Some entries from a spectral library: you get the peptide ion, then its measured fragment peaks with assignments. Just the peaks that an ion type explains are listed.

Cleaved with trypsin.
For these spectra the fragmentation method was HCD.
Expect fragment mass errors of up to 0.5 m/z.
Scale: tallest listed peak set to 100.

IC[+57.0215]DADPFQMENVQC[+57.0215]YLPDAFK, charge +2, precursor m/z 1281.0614
147.1 12 y_1
257.2 7 b_2-NH3
274.1 18 b_2
294.1 10 y_2
347.2 12 y_3-H2O
365.2 16 y_3
389.2 16 b_3
460.1 8 b_4
462.2 35 y_4-H2O
480.3 7 y_4
559.3 8 y_5-H2O
575.3 10 b_5
577.4 100 y_5
690.5 18 y_6
691.5 7 y_6 13C
819.4 8 b_7
853.6 13 y_7
947.4 7 b_8
1124.7 10 y_9-NH3
1125.6 7 y_9-NH3 13C
Probability correct: 99%

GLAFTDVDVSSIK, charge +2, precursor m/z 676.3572
120.1 53 Imm-F
129.1 8 y_1-H2O
143.1 100 a_2
147.1 18 y_1
171.1 87 b_2
242.1 35 b_3
347.2 8 y_3
371.2 6 b_4-H2O
434.4 18 y_4
435.3 6 y_4 13C
533.5 31 y_5
534.5 9 y_5 13C
648.5 18 y_6
649.4 9 y_6 13C
747.6 16 y_7
748.6 9 y_7 13C
862.6 18 y_8
863.7 7 y_8 13C
963.7 43 y_9
964.7 19 y_9 13C
1110.7 14 y_10
1181.8 9 y_11
Probability correct: 99%

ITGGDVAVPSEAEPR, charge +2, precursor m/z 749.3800
158.1 9 y_1-NH3
175.2 26 y_1
187.1 20 a_2
215.1 9 b_2
255.2 10 y_2-NH3 or b_3-NH3
272.2 38 y_2 or b_3
329.2 9 b_4
384.2 12 y_3-NH3 or y_7-H2O^2
444.3 7 b_5
515.3 7 a_6
688.5 8 y_6
767.4 11 y_7-H2O
785.5 100 y_7
786.5 39 y_7 13C
884.6 31 y_8
885.6 10 y_8 13C
955.7 29 y_9
956.7 12 y_9 13C
1283.9 12 y_13
1284.9 8 y_13 13C
Probability correct: 99%